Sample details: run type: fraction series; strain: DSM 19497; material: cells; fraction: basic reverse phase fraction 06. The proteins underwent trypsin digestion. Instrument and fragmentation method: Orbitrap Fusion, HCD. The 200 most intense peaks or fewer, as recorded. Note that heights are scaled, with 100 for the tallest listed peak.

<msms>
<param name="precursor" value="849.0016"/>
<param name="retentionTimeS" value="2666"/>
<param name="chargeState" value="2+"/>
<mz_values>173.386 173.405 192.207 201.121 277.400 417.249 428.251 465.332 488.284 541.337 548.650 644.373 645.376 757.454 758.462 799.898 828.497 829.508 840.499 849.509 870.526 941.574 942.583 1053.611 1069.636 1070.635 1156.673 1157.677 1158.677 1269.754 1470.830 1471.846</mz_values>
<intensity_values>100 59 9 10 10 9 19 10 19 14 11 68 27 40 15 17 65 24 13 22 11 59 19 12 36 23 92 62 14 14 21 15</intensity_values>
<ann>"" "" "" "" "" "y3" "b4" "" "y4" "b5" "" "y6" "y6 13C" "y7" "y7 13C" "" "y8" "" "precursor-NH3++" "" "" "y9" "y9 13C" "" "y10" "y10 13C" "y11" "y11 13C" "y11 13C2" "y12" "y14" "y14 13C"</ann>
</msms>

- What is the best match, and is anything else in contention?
  1. ILSNLSQLAIGVAELR | firm, 99%

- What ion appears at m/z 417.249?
  The peak at m/z 417.249 belongs to y3, i.e. the last 3 residues (ELR), charge 1+.

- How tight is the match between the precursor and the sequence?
  Against the calculated m/z of 849.0014, the error is +0.2 ppm.

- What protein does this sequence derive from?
  Abortive infection protein-like C-terminal domain-containing protein (FEAC_28650, A0A0D8FT14), residues 210 to 225.